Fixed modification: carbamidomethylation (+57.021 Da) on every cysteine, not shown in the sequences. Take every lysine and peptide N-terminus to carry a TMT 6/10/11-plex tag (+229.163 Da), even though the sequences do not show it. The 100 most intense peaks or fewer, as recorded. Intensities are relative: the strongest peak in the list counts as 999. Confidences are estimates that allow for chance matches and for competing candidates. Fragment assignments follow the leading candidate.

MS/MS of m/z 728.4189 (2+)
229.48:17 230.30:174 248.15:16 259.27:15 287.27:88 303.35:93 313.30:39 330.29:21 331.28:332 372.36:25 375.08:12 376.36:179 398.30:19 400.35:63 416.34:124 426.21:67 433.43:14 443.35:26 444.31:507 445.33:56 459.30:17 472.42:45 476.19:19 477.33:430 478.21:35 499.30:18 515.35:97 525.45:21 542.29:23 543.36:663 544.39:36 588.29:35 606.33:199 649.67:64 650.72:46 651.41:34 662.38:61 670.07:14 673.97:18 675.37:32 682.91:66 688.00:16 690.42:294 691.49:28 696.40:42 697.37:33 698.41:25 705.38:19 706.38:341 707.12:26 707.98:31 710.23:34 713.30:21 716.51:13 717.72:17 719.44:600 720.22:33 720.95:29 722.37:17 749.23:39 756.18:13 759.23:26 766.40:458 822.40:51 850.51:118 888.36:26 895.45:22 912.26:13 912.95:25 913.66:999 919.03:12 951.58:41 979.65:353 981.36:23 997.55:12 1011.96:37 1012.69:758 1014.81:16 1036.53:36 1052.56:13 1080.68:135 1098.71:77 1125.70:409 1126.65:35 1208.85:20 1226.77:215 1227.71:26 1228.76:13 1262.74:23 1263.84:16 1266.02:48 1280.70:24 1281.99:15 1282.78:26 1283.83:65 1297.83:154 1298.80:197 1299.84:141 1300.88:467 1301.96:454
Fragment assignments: a1 303.35 | b1 331.28 | y1 376.36 | a2 416.34 | b2-H2O 426.21 | b2 444.31 | b2 M+1 445.33 | y2 477.33 | y2 M+1 478.21 | a3 515.35 | b3-H2O 525.45 | b3 543.36 | b3 M+1 544.39 | y3 606.33 | b4 690.42 | b4 M+1 691.49 | precursor-H2O^2+ 719.44 | y4 766.40 | b5 850.51 | y5-H2O 895.45 | y5 913.66 | a6 951.58 | b6 979.65 | y6 1012.69 | b7 1080.68 | y7 1125.70 | y7 M+1 1126.65
Top hit: TIVFCETK (almost certain)
Mods: only the fixed ones
Elemental formula: C60[13C]8H112N12[15N]2O18S
Error: +1.6 ppm
Matched intensity: 64%
Cleavages seen: 7 of 7
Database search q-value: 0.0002
Precursor neutral mass: 1454.823 Da

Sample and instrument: The sample was sourced from Paratrimastix pyriformis. For digestion, trypsin was used. Spectra from Orbitrap Fusion, fragmentation method CID. MS2 resolution: low (0.5 m/z tolerance).